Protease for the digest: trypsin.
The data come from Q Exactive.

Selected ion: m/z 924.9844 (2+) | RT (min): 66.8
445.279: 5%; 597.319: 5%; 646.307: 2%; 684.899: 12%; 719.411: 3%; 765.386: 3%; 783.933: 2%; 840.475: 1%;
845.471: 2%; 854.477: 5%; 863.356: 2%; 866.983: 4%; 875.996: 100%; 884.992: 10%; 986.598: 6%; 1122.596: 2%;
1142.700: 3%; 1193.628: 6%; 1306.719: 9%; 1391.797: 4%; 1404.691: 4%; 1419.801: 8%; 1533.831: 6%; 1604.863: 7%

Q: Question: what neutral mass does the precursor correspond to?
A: Neutral mass = 2 × (m/z − 1.00728) = 1847.954 Da.

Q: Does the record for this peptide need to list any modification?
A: Yes, record phosphorylation on S4.

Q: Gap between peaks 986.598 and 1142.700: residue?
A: The gap comes to 156.102. The residue that fits is arginine (R), residue mass 156.101.

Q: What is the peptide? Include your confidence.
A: ALES(+79.97)PERPFLAILGGAK
Conf.: very high
Lower-ranked matches: none close

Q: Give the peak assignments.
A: 445.28 (y5+), 597.32 (b11-H3PO4++), 646.31 (b11++), 684.90 (y13++), 719.41 (y14-H3PO4++), 765.39 (b7-H3PO4+), 783.93 (y15-H3PO4++), 840.48 (y16-H3PO4++), 863.36 (b7+), 876.00 (prec-H3PO4++), 986.60 (y10+), 1122.60 (b10-H3PO4+), 1142.70 (y11+), 1193.63 (b11-H3PO4+), 1306.72 (b12-H3PO4+), 1404.69 (b12+), 1419.80 (b13-H3PO4+), 1533.83 (b15-H3PO4+), 1604.86 (b16-H3PO4+)

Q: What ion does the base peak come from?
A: The peak at m/z 875.996 is prec-H3PO4++: the whole peptide after loss of phosphoric acid.

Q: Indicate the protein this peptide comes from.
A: Phosphoglycerate kinase 1 (PGK1, P00558), residues 200 to 216.

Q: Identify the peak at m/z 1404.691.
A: What appears at m/z 1404.691 is b12+, namely the first 12 residues (ALESPERPFLAI), charge 1+.

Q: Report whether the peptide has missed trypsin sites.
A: There are none.